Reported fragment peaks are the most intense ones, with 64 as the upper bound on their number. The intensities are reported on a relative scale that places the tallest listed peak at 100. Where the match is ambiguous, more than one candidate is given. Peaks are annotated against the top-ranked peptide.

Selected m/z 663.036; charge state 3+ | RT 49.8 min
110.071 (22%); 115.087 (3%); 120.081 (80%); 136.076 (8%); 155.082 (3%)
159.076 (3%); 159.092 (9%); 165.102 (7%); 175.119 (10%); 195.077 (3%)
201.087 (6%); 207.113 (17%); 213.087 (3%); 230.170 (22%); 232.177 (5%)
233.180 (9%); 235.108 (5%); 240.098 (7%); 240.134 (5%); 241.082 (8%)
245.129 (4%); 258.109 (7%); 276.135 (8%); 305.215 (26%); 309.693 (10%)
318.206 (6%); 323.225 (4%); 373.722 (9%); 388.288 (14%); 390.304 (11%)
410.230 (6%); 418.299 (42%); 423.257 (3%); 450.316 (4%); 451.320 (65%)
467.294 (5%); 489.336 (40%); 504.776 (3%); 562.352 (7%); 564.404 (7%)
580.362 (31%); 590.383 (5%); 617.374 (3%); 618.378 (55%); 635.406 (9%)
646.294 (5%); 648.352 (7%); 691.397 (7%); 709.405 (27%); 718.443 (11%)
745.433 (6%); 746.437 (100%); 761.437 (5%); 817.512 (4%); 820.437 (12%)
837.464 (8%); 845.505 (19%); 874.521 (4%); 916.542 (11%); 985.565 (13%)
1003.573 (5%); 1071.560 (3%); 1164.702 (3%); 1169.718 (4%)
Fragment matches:
451.320,y1
580.362,y2
709.405,y3
837.464,y4
1071.560,y6
418.299,b1
489.336,b2
618.378,b3
746.437,b4
845.505,b5
916.542,b6
1003.573,b7
562.352,y2-H2O
691.397,y3-H2O
820.437,y4-NH3
410.230,y4-H2O²⁺
985.565,b7-H2O
390.304,a1
590.383,a3
718.443,a4
817.512,a5
159.076,int(AS)
201.087,int(AE)
207.113,int(SF-CO)
235.108,int(SF)
240.098,int(EQ-H2O)
258.109,int(EQ)
276.135,int(FQ)
120.081,imm(F)
305.215,tag ion
Call: (+304.21)-IAEQVASFQEEK(+304.21)
Match confidence: 99%
PTMs: a TMTpro tag on the N-terminus and a TMTpro tag on K12
Molecular formula: C76[13C]14H145N17[15N]4O28
Explained intensity: 73%
Bonds covered: 11 of 11
Source protein: Catenin alpha-1 (CTNNA1, P35221)
Residues: 684-695
Measured neutral mass: 1986.086 Da
Stretches of unproven order: none

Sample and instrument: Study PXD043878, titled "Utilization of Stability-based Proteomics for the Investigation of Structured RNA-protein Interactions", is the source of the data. Species: Homo sapiens. Conditions of this sample: strain: LNCaP; material: nuclear lysate. Digestion: trypsin. Instrument = Orbitrap Exploris 480; fragmentation = HCD.